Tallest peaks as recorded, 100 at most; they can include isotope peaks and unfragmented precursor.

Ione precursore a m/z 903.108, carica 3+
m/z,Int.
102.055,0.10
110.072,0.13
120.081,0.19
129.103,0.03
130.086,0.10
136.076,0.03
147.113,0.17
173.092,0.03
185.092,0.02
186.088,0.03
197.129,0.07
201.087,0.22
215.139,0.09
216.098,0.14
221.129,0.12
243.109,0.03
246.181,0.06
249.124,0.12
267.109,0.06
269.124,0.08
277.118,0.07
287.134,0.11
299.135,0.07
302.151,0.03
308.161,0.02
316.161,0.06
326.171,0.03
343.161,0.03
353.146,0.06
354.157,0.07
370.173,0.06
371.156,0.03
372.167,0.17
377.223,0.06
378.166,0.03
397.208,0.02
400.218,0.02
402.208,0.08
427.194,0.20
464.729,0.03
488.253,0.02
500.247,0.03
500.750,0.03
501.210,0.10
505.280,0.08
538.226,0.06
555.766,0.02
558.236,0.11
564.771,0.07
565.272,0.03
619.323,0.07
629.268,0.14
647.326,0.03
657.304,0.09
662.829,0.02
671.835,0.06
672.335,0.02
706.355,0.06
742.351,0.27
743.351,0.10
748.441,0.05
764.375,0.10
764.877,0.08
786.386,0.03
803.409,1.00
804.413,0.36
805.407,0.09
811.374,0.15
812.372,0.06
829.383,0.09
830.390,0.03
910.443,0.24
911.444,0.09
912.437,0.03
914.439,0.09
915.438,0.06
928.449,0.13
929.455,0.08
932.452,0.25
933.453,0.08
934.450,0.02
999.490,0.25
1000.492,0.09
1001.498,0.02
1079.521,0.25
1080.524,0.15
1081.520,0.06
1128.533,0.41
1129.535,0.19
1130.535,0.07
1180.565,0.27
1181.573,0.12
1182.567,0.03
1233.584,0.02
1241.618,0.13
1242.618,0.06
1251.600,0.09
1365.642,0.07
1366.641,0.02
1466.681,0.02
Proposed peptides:
#1 AYHEQLSVAEITNATFEPSNQMVK [0.99]
Molecular formula: C118H183N31O40S; Matched intensity: 94%; Cleavages seen: 21 of 23; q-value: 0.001; Order not shown by the fragments: A1-H3
Fragment matches: 102.055: imm(E) | 110.072: imm(H) | 120.081: imm(F) | 129.103: y1-H2O | 130.086: y1-NH3 | 136.076: imm(Y) | 147.113: y1 | 173.092: int AT | 185.092: int PS | 186.088: int NA | 197.129: int IT-H2O | 201.087: int AE | 215.139: int IT | 216.098: int TN | 221.129: int TF-CO | 243.109: int NQ | 246.181: y2 | 249.124: int TF | 267.109: int HE | 269.124: int TNA-H2O | 277.118: int FE | 287.134: int TNA | 299.135: int PSN | 354.157: b3-H2O | 372.167: b3 | 377.223: y3 | 378.166: int TFE | 400.218: int ITNA | 402.208: y7^2 | 427.194: int PSNQ | 464.729: b8^2 | 488.253: y4-NH3 | 500.247: b9^2 | 500.750: b9^2 M+1 | 501.210: b4 | 505.280: y4 | 555.766: b10-H2O^2 | 558.236: int PSNQM | 564.771: b10^2 | 565.272: b10^2 M+1 | 619.323: y5 | 629.268: b5 | 657.304: int PSNQMV | 662.829: b12-H2O^2 | 671.835: b12^2 | 672.335: b12^2 M+1 | 706.355: y6 | 742.351: b6 | 743.351: b6 M+1 | 764.375: b14^2 | 764.877: b14^2 M+1 | 786.386: y7-NH3 | 803.409: y7 | 804.413: y7 M+1 | 811.374: b7-H2O | 812.372: b7-H2O M+1 | 829.383: b7 | 830.390: b7 M+1 | 910.443: b8-H2O | 911.444: b8-H2O M+1 | 914.439: y8-H2O | 915.438: y8-H2O M+1 | 928.449: b8 | 929.455: b8 M+1 | 932.452: y8 | 933.453: y8 M+1 | 934.450: y8 M+2 | 999.490: b9 | 1000.492: b9 M+1 | 1001.498: b9 M+2 | 1079.521: y9 | 1080.524: y9 M+1 | 1081.520: y9 M+2 | 1128.533: b10 | 1129.535: b10 M+1 | 1130.535: b10 M+2 | 1180.565: y10 | 1181.573: y10 M+1 | 1182.567: y10 M+2 | 1233.584: y11-H2O | 1241.618: b11 | 1242.618: b11 M+1 | 1251.600: y11 | 1365.642: y12 | 1366.641: y12 M+1 | 1466.681: y13

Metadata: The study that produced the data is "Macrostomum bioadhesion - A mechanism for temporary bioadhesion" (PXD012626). Sampled organism(s): Macrostomum lignano. Sample conditions: strain: DV1; material: tail tissue; extract: deglycosylated. Protease used: trypsin. Acquisition details: instrument Q Exactive, fragmentation HCD.